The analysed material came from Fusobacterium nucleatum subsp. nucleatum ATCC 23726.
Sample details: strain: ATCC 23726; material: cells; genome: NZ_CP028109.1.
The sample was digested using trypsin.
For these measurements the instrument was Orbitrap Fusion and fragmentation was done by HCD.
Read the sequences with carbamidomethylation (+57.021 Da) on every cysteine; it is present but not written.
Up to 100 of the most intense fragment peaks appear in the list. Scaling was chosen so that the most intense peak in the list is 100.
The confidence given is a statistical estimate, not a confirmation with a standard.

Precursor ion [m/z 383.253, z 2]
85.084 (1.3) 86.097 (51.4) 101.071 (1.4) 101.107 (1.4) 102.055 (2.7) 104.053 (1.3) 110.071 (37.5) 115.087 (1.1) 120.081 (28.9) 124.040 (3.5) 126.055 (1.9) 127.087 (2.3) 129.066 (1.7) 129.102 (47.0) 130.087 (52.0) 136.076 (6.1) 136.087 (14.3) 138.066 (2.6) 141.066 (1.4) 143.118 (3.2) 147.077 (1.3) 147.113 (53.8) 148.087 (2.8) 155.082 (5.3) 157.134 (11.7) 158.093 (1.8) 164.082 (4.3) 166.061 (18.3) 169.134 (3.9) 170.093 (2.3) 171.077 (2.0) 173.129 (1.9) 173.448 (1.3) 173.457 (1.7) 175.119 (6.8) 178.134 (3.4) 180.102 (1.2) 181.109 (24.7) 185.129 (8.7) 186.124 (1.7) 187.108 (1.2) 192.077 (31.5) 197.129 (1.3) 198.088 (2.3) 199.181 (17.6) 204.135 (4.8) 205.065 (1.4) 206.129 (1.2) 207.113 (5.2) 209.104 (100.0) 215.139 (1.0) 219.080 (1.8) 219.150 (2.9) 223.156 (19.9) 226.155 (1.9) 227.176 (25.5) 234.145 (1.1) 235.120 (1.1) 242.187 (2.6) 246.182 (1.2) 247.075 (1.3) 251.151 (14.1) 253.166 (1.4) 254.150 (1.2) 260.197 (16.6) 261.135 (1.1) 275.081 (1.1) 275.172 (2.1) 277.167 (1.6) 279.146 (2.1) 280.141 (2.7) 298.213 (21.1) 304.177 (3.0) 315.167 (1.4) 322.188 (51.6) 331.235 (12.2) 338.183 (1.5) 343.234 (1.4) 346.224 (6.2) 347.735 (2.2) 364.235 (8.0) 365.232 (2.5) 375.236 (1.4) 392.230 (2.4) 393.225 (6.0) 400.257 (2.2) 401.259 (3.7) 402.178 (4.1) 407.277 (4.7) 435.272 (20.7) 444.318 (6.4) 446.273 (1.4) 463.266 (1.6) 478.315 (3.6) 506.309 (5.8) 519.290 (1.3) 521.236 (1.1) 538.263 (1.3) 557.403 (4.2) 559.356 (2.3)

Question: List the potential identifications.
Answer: AHIIAIK (prob. 0.99)

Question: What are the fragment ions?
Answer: 147.11: y1, 260.20: y2, 331.24: y3, 444.32: y4, 557.40: y5, 347.74: y6^2, 209.10: b2, 322.19: b3, 435.27: b4, 506.31: b5, 129.10: y1-H2O, 130.09: y1-NH3, 242.19: y2-H2O, 304.18: b3-H2O, 181.11: a2, 407.28: a4, 478.32: a5, 157.13: internal-IA-CO, 185.13: internal-IA, 199.18: internal-II-CO, 223.16: internal-HI-CO, 227.18: internal-II, 251.15: internal-HI, 298.21: internal-IIA, 364.24: internal-HII, 86.10: immonium L/I, 101.11: immonium K, 110.07: immonium H